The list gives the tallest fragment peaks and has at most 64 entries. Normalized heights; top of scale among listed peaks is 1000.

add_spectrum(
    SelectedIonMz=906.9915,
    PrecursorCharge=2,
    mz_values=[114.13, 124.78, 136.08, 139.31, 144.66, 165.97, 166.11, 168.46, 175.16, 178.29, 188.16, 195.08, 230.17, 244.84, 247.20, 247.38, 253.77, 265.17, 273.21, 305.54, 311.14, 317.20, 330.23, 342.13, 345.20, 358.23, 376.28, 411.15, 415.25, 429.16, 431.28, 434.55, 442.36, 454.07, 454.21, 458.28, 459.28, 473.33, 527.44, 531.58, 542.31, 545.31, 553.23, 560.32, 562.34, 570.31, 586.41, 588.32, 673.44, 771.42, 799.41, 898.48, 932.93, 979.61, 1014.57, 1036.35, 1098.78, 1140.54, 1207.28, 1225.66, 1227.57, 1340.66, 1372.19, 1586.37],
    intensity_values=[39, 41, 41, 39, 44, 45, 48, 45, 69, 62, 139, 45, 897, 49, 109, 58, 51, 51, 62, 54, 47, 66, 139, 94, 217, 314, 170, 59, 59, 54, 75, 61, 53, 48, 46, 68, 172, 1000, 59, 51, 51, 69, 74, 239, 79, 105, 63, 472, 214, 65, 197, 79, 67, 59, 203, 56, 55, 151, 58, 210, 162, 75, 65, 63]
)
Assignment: (+229.16)-QTEPNPEDSLPK(+229.16)
Confidence: 99%
Modifications: a TMT 6/10/11-plex tag on the N-terminus and a TMT 6/10/11-plex tag on K12
Formula: C73[13C]8H131N17[15N]2O27
Bond coverage: 8 of 11
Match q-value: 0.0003
Source protein: Protein VAC14 homolog (Vac14, Q80WQ2)
Protein positions: 349-360
Precursor neutral mass: 1811.968 Da
Residues whose order the peaks leave open: P4-N5, P6-D8
Marked peaks: 230.17 [tag ion], 330.23 [a1], 342.13 [internal-PED], 358.23 [b1], 376.28 [y1], 429.16 [internal-PEDS], 431.28 [a2], 459.28 [b2], 473.33 [y2], 553.23 [internal-PNPED], 560.32 [a3], 570.31 [b3-18], 586.41 [y3], 588.32 [b3], 673.44 [y4], 771.42 [a5], 799.41 [b5], 898.48 [p-17^2], 1014.57 [y7], 1140.54 [b8], 1225.66 [y9], 1227.57 [b9], 1340.66 [b10]

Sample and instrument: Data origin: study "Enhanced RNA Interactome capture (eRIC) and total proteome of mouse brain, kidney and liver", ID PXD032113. Sample source (organism): Mus musculus. Conditions of this sample: strain: C57BL/6J; genotype: wild type. Protein digestion was performed with trypsin. What were the spectra measured on? Orbitrap Fusion Lumos.